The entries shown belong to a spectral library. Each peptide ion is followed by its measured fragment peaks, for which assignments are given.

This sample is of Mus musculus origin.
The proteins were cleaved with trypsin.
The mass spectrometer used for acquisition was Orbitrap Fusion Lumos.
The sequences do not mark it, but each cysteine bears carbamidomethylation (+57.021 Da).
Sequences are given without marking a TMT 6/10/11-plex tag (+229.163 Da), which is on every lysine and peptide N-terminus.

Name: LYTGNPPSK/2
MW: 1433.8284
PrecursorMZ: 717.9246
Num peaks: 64
136.076 2 Y immonium
173.150 5
175.119 3
175.157 4
176.160 4
178.300 4
186.153 5
188.160 5
229.167 2
229.186 2
230.171 100 cleaved tag
248.181 14
265.119 2 int. YT
273.120 2 int. TGN
282.146 2 int. PPS
300.156 2
315.260 27 a1
342.252 2
343.255 41 b1
376.277 19 y1
405.244 2
428.250 2
433.298 2
436.183 3 int. YTGN
445.299 2 y2-H2O
463.309 7 y2
478.324 7 a2
499.289 4
500.287 8
502.298 6
506.319 21 b2
534.346 2
560.361 30 y3
563.340 3
579.372 4 a3
589.357 2 b3-H2O
607.366 12 b3
636.393 2 a4
639.405 3 y4-H2O
656.412 3
657.414 98 y4
664.389 16 b4
681.415 2
708.915 2 parent-H2O++
709.411 5 parent-NH3++
733.409 8
750.436 17 a5
754.432 3 y5-NH3
771.458 6 y5
778.377 2
778.431 41 b5
828.478 7 y6
875.483 5 b6
929.526 6 y7
1058.576 2
1092.589 6 y8
1205.677 2
1259.690 2
1260.691 2
1262.689 2
1276.709 4
1277.707 6
1278.709 6
1280.718 5
Est. probability: 0.99

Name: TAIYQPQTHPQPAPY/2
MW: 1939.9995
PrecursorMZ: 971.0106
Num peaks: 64
136.076 8 Y immonium
169.097 8 int. PA
173.150 3
175.119 4
176.160 3
181.098 3
188.160 3
193.109 4
198.124 9 int. QP-CO
209.092 4
211.119 7 int. TH-CO
226.119 63 int. QP
230.171 32 cleaved tag
234.135 3
235.119 6 int. HP
239.114 6 int. TH
248.181 6
279.134 95 y2
287.192 3
292.130 7 int. YQ
297.157 3 int. QPA
303.223 8 a1
309.156 13 int. PQT-H2O
323.172 4 int. PQP
327.167 16 int. PQT
331.219 21 b1
343.255 3
345.168 10
350.171 6 y3
363.178 4 int. HPQ
366.214 4
374.260 7 a2
376.276 7
377.183 4
394.209 9 int. PQPA
402.256 51 b2
436.230 4
447.224 9 y4
464.226 7 int. PQTH
487.345 13 a3
515.340 70 b3
515.368 4
578.305 4
621.347 3
635.344 3 b9++
650.408 8 a4
678.403 52 b4
689.339 4 int. PQTHPQ
695.430 18
733.901 4
747.901 3 b11++
748.397 4 b11++ iso1
778.467 21 a5
788.450 3 b5-H2O
805.460 3
806.462 100 b5
907.412 5
1003.579 5 a7
1031.573 16 b7
1088.598 5
1104.626 4 a8
1114.611 9 b8-H2O
1132.620 15 b8
1269.683 3 b9
Est. probability: 0.99

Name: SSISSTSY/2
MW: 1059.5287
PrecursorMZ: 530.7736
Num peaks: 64
122.072 7
123.044 6
125.071 7
136.076 81 Y immonium
143.082 6
153.066 9
158.093 8
161.093 9 int. ST-CO
165.055 47
171.077 18 int. ST-H2O
173.150 7
175.119 49
176.160 8
178.301 12
182.082 89 y1
188.160 5
189.087 6 int. ST
193.124 6
202.129 6
212.103 11
223.108 17
230.171 71 cleaved tag
240.098 9
245.166 8
248.182 6
251.103 12 y2-H2O
262.152 7
269.114 32 y2
288.204 6
289.207 8 a1
293.674 6
317.203 20 b1
329.239 7
334.141 10
339.235 6
358.230 9
367.230 12
376.240 13 a2
376.276 25
386.224 9 b2-H2O
404.235 78 b2
459.277 6
471.313 7
487.273 12
489.324 34 a3
499.309 10 b3-H2O
517.319 100 b3
522.307 8
553.293 6
562.275 6
576.356 10 a4
586.341 23 b4-H2O
604.351 65 b4
645.376 7
655.364 6
663.389 27 a5
673.373 43 b5-H2O
691.383 38 b5
746.424 6
756.410 8
764.436 20 a6
774.420 24 b6-H2O
792.431 11 b6
904.484 6
Est. probability: 0.98